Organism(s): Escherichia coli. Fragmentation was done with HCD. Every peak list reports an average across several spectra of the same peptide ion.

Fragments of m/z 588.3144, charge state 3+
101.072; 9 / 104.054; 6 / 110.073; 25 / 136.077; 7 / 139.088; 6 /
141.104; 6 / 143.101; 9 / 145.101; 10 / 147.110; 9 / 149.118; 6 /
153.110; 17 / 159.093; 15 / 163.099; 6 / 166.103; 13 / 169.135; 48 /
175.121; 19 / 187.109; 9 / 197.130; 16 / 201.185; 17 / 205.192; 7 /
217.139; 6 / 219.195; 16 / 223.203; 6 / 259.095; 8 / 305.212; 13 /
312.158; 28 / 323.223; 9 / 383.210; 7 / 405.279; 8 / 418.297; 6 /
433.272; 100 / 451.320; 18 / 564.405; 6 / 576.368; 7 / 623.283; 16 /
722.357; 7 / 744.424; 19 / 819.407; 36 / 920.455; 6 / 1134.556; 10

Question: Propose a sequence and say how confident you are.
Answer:
1. [iTRAQ8plex]-QPVDVTPVWMMR (high, 99%)

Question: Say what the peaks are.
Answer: 433.272 b1, 169.135 internal-PV-28, 819.407 y6, 312.158 internal-PVD, 175.121 y1, 744.424 b4, 623.283 y4, 197.130 internal-PV, 159.093 Imm-W, 305.212 cleaved tag, 1134.556 y9, 101.072 Imm-Q, 405.279 a1, 722.357 y5, 383.210 internal-PVW, 920.455 y7, 104.054 Imm-M

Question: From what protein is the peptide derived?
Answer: Uroporphyrinogen decarboxylase (hemE, P29680), residues 16 to 27.

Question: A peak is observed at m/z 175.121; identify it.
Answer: The annotation at m/z 175.121 is y1, which stands for the last residue (R), charge 1+.

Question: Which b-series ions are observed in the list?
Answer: b1 and b4.